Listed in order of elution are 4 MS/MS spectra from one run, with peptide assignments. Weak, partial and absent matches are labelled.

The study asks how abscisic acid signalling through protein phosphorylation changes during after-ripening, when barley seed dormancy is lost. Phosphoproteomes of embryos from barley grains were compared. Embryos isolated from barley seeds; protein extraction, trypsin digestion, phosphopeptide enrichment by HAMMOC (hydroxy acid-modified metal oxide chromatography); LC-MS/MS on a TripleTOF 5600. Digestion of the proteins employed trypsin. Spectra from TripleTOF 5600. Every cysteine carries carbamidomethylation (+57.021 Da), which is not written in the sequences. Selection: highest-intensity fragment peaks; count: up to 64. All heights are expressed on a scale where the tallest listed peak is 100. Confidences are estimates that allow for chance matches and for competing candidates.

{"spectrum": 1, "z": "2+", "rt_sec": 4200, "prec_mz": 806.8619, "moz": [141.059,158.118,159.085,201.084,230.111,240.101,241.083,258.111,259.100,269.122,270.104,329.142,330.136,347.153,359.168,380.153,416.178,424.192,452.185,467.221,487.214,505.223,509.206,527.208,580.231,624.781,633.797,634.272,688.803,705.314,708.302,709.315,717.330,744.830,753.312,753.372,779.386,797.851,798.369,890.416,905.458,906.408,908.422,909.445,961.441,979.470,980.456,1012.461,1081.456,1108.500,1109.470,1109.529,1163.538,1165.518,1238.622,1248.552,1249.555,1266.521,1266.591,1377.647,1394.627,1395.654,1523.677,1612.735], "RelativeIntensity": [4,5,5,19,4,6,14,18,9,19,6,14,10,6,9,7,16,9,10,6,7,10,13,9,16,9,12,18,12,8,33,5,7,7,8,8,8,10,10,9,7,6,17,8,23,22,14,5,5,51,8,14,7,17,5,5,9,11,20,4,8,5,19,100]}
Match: DAGAHGAQVTAEGTQEA (99%)
Calculated monoisotopic mass: 1611.7125 Da
Mass error: -2.0 ppm
Precursor neutral mass: 1611.709 Da
Cleavage: one end was not made by the enzyme
Residues the ladder does not order: D1-H5, A7-Q8, V9-T10
Interpreted peaks: y2-H2O+ at 201.084 | TQ internal at 230.111 | y3-H2O+ at 329.142 | y3-NH3+ at 330.136 | y3+ at 347.153 | EGTQ internal at 416.178 | a5+ at 424.192 | b5+ at 452.185 | y5-H2O+ at 487.214 | y5+ at 505.223 | b6+ at 509.206 | b14-H2O++ at 624.781 | b14++ at 633.797 | y6+ at 634.272 | b15-H2O++ at 688.803 | y7+ at 705.314 | b8+ at 708.302 | p-H2O++ at 797.851 | b10-H2O+ at 890.416 | b10+ at 908.422 | b11-H2O+ at 961.441 | b11+ at 979.470 | b12+ at 1108.500 | b13+ at 1165.518 | b14-H2O+ at 1248.552 | b14-NH3+ at 1249.555 | b14+ at 1266.591 | b15+ at 1394.627 | b16+ at 1523.677

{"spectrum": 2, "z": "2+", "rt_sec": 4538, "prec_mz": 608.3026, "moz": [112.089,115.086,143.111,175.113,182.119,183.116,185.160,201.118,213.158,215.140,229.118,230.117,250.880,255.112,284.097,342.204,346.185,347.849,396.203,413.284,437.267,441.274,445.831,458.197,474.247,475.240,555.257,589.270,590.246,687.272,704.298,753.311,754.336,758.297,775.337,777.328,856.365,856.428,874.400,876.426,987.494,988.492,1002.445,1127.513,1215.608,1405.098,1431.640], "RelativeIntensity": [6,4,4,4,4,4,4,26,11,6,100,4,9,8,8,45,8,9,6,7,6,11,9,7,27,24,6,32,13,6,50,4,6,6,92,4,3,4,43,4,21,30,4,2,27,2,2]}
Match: VEIVAN[+0.9840]DQGNR (95%)
Calculated monoisotopic mass: 1214.5891 Da
Mass error: +1.2 ppm
Precursor neutral mass: 1214.591 Da
Residues the ladder does not order: V1-E2, G9-R11
Interpreted peaks: immonium R-NH3 at 112.089 | b2+ at 229.118 | b3+ at 342.204 | y3+ at 346.185 | b4+ at 441.274 | y4+ at 474.247 | y5+ at 589.270 | y6-NH3+ at 687.272 | y6+ at 704.298 | y7-NH3+ at 758.297 | y7+ at 775.337 | y8+ at 874.400 | y9+ at 987.494 | p+ at 1215.608

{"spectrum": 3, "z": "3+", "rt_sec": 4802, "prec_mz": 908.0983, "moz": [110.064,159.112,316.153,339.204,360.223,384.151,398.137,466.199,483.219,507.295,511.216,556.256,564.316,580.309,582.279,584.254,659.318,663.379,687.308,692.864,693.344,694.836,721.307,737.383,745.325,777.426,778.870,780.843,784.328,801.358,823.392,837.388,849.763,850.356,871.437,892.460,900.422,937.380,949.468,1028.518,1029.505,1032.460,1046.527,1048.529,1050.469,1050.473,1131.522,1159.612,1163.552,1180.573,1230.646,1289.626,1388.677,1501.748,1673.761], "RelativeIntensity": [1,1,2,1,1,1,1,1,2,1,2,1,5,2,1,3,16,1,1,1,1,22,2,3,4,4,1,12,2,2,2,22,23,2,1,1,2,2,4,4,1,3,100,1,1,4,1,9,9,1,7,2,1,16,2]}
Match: AS[+79.9663]KEVEITQVPAAHPAWNMPEAHK as its M+1 isotope (55%)
Precursor neutral mass: 2721.273 Da (M+1 peak)
Interpreted peaks: VPAA internal at 339.204 | y10-NH3++ at 582.279 | y11++ at 659.318 | y12++ at 694.836 | y14++ at 778.870 | b7+ at 837.388 | y16++ at 892.460 | y10-NH3+ at 1163.552 | y10+ at 1180.573 | y12+ at 1388.677

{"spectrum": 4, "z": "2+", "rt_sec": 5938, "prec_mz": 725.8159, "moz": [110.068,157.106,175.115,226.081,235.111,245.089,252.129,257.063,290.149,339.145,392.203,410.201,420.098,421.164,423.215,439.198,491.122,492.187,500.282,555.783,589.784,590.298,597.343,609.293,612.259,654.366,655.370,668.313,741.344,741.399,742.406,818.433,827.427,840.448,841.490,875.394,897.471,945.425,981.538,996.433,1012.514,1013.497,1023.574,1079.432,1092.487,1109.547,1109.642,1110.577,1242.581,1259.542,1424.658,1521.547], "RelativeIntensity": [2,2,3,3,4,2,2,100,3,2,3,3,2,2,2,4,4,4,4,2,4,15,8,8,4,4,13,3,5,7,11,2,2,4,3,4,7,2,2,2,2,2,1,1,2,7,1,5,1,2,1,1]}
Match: S[+79.9663]SSPN[+0.9840]GVSGPPLDR (80%)
Precursor neutral mass: 1449.617 Da
Interpreted peaks: y2+ at 290.149 | y4+ at 500.282 | y12-H2O++ at 589.784 | y12-NH3++ at 590.298 | y5+ at 597.343 | b7-H3PO4+ at 612.259 | y6+ at 654.366 | y7+ at 741.399 | y8+ at 840.448 | y9+ at 897.471 | y10+ at 1012.514 | y11+ at 1109.547